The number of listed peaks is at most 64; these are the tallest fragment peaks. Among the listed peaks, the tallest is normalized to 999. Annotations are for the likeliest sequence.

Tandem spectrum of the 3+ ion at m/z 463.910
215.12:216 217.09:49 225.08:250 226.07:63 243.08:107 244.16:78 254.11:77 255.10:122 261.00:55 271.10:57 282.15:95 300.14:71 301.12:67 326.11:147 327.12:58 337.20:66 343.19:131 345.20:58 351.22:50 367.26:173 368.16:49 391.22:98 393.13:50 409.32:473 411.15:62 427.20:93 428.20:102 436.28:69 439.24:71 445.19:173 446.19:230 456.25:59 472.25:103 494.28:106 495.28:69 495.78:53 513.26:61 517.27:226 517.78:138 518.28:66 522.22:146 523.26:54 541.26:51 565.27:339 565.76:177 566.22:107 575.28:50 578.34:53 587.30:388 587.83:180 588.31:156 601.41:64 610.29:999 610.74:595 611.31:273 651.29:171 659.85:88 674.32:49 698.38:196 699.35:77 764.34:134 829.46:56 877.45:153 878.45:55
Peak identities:
- y(3) +T[Formyl]SR, 391.22
- y(4) +M, 522.22
- y(5) +E, 651.29
- y(5)²⁺, 326.11
- y(6) +L, 764.34
- y(7) +L, 877.45
- y(7)²⁺, 439.24
- y(8)²⁺ +R, 517.27
- y(10)²⁺ +AD, 610.29
- y(11)²⁺ +V, 659.85
- b(5), 513.26
- b(10)²⁺, 565.27
- y(4) isotope, 523.26
- y(7) isotope, 878.45
Matches: {"AVADRLLEMT[Formyl]SR": "toss-up", "AVADRLLEMTS[Formyl]R": "long shot"}
The peaks do not settle the modification site.
Protein match: Ribosomal RNA processing protein 1 homolog B (RRP1B, Q14684)
Location: 302-313
Protein's organism: Homo sapiens
Neutral mass: 1388.708 Da

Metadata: The sample under study is from Homo sapiens. Sample details: strain: HEK293A; material: cells; genotype: co-transfected NTD-RRP1B and CTD-PP1g split TurboID; treatment: biotin labeling; time: 4 h biotin labeling; extract: streptavidin affinity purification, on-bead digestion. Enzyme: trypsin. Recorded with HCD fragmentation (instrument: LTQ Orbitrap). Fragment m/z values are accurate only to about 0.5.